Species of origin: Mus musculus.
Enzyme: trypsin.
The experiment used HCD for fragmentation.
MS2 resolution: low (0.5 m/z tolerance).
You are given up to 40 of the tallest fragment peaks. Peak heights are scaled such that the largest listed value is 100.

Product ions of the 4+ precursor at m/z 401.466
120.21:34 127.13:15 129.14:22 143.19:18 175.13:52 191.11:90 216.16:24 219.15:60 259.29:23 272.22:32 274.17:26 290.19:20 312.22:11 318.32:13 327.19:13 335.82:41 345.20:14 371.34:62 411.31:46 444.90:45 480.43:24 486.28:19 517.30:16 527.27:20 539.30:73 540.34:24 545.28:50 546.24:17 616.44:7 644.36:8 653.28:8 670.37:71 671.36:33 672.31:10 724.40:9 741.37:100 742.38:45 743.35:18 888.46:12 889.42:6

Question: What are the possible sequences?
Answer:
1) SKESLVAFAMQHVR | 99%

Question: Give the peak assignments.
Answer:
immonium F: 120.21
y1: 175.13
b2: 216.16
y2: 274.17
b3-H2O: 327.19
y5(2+): 335.82
b3: 345.20
y6(2+): 371.34
y3: 411.31
y7(2+): 444.90
y8(2+): 480.43
a5: 517.30
b5-H2O: 527.27
y4: 539.30
y4+i: 540.34
b5: 545.28
b5+i: 546.24
a6: 616.44
b6: 644.36
y5-NH3: 653.28
y5: 670.37
y5+i: 671.36
y6-NH3: 724.40
y6: 741.37
y6+i: 742.38
y7: 888.46
y7+i: 889.42

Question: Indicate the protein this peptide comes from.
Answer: DnaJ homolog subfamily C member 10 (Dnajc10, Q9DC23), residues 221 to 234.

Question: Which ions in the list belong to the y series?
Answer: y1, y2, y3, y4, y5, y6, y7 and y8.

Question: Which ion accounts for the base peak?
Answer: The peak at m/z 741.37 belongs to y6, i.e. the last 6 residues (AMQHVR), charge 1+.

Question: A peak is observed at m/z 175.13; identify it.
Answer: At m/z 175.13 the ion is y1, which denotes the last residue (R), charge 1+.